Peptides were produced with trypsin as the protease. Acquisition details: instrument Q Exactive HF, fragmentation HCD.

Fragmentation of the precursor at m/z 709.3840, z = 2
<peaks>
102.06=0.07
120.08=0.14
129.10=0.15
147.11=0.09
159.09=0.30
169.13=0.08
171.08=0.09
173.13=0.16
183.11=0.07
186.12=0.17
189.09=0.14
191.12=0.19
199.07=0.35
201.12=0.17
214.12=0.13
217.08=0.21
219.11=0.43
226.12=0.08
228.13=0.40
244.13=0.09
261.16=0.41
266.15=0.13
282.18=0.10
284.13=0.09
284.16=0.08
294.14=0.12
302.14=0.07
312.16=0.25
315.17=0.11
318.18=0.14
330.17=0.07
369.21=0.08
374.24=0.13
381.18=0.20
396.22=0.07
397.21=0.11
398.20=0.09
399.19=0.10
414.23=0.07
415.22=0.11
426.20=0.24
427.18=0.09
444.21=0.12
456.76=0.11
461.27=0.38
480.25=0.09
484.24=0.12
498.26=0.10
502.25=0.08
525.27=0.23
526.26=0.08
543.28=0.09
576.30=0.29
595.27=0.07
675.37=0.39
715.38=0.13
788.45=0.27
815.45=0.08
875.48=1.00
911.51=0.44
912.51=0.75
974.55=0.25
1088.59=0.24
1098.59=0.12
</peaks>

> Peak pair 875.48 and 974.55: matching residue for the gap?
That is a gap of 99.07, so it matches valine (V) (residue mass 99.07).

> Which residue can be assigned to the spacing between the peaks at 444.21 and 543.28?
The gap amounts to 99.07; the matching residue is valine (V) at residue mass 99.07.

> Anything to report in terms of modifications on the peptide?
No modification to report.

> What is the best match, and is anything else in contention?
ESLNVSIVDSINK
Estimated confidence: very strong, 99%
Other contenders: none found

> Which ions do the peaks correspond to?
147.11 -> y1, 261.16 -> y2, 374.24 -> y3, 461.27 -> y4, 576.30 -> y5, 675.37 -> y6, 788.45 -> y7, 875.48 -> y8, 974.55 -> y9, 1088.59 -> y10, 217.08 -> b2, 330.17 -> b3, 444.21 -> b4, 543.28 -> b5, 129.10 -> y1-H2O, 244.13 -> y2-NH3, 199.07 -> b2-H2O, 312.16 -> b3-H2O, 426.20 -> b4-H2O, 427.18 -> b4-NH3, 525.27 -> b5-H2O, 102.06 -> a1, 189.09 -> a2, 173.13 -> int SL-CO, 183.11 -> int SL-H2O, 186.12 -> int NV-CO, 201.12 -> int SL, 214.12 -> int NV, 228.13 -> int LN, 284.13 -> int VDS-H2O, 302.14 -> int VDS, 315.17 -> int SLN, 414.23 -> int SLNV, 415.22 -> int SIVD